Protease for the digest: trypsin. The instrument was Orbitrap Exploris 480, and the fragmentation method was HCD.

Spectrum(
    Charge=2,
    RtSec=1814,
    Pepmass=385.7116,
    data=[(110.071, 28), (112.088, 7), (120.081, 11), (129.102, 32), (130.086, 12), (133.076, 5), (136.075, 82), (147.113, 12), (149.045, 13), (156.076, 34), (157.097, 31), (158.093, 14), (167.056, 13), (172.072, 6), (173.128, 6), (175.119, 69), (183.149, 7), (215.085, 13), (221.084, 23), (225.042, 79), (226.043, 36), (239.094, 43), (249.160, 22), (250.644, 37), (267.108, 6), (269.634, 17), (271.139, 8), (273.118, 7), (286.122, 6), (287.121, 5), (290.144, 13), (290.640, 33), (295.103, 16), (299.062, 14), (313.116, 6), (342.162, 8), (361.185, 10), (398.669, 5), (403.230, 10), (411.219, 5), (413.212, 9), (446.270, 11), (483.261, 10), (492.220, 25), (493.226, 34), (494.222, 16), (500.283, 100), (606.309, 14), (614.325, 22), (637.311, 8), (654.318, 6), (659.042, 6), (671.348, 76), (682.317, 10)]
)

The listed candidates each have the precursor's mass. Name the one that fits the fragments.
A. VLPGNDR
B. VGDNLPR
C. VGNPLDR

Answer: C
Tally of matched b and y ions: 3 for A, 4 for B and 9 for C.

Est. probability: 0.98
Explained peaks: imm. R-NH3 = 112.088 | a2 = 129.102 | b2 = 157.097 | y1-NH3 = 158.093 | y1 = 175.119 | y4^2 = 250.644 | b3 = 271.139 | y2-NH3 = 273.118 | y2 = 290.144 | y3 = 403.230 | y4-NH3 = 483.261 | y4 = 500.283 | y5 = 614.325 | y6-NH3 = 654.318 | y6 = 671.348